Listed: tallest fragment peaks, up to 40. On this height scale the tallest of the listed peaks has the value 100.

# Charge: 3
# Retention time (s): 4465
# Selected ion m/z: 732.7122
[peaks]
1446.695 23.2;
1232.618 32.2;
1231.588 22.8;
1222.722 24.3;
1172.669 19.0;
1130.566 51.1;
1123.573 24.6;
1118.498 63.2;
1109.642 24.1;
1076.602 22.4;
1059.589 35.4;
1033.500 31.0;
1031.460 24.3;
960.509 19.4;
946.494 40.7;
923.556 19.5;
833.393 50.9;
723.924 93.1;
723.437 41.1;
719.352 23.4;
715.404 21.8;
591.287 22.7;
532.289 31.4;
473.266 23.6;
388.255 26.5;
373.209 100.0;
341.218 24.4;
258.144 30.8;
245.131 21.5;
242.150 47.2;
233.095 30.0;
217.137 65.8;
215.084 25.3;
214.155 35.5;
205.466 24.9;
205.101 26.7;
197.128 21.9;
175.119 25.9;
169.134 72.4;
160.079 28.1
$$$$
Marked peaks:
- y1, 175.119
- y4, 591.287
- y5, 719.352
- y6, 833.393
- y7, 946.494
- y8, 1033.500
- y9, 1130.566
- y10, 1231.588
- y12, 1446.695
- b2, 245.131
- a2, 217.137
Shortlist:
1) LMAALLHTNTPSINQELC(+71.04)R: 70%

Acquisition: The sample was obtained from Homo sapiens. Recorded for this sample: material: cells; extract: anti-Flag immunoprecipitation. Proteolytic enzyme: trypsin. Recorded with HCD fragmentation (instrument: Q Exactive HF).